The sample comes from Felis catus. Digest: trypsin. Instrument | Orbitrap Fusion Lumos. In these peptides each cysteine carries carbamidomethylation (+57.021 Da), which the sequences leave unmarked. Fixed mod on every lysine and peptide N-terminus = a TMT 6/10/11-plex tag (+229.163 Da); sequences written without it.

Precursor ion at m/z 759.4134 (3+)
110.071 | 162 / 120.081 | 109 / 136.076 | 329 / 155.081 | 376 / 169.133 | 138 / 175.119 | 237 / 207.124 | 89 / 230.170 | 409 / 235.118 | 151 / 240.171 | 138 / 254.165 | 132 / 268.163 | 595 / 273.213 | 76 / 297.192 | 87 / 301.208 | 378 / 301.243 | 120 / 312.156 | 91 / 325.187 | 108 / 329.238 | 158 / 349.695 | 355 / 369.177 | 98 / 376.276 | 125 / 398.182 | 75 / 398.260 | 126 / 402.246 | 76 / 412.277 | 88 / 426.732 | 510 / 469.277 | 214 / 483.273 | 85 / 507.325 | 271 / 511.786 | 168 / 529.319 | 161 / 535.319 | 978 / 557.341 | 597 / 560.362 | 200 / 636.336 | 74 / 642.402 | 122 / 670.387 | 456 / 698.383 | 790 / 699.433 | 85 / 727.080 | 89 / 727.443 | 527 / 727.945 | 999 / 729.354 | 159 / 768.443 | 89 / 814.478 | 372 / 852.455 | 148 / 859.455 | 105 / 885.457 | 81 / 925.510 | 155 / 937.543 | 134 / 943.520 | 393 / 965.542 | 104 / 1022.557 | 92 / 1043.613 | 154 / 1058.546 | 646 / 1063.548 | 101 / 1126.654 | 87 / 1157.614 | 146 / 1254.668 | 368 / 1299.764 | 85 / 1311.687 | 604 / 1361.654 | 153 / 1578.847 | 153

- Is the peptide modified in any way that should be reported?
  No, there is none to report.

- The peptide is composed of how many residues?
  Its length is 20 residues.

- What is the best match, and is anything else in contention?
  APHYPGIGPVDESGIPTAIR
Conf.: 99%
Alternative assignments: -

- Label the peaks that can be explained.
  175.12 is y1 +R | 557.34 is y5 | 727.44 is y7 +GI | 814.48 is y8 +S | 943.52 is y9 +E | 1058.55 is y10 +D | 1157.61 is y11 +V | 1254.67 is y12 +P | 1311.69 is y13 +G | 1578.85 is y16 +PGI | 301.21 is b1 +A | 398.26 is b2 +P | 535.32 is b3 +H | 268.16 is b3²⁺ | 698.38 is b4 +Y | 349.70 is b4²⁺ | 852.46 is b6 +PG | 426.73 is b6²⁺ | 965.54 is b7 +I | 483.27 is b7²⁺ | 1022.56 is b8 +G | 511.79 is b8²⁺ | 925.51 is y9-H2O | 273.21 is a1 | 507.33 is a3 | 670.39 is a4 | 937.54 is a7 | 155.08 is PG internal | 207.12 is PH-CO internal | 235.12 is PH internal | 312.16 is PVD internal | 325.19 is PGIG internal | 369.18 is GPVD internal | 398.18 is PHY internal | 110.07 is imm H | 136.08 is imm Y | 230.17 is tag ion

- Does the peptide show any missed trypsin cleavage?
  Missed sites: 0.

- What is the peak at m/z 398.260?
  You are looking at b2 at m/z 398.260, which corresponds to the first 2 residues (AP), charge 1+.

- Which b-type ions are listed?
  b1, b2, b3, b4, b6, b7 and b8.

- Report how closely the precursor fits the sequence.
  The theoretical m/z is 759.4127, which gives an error of +0.9 ppm.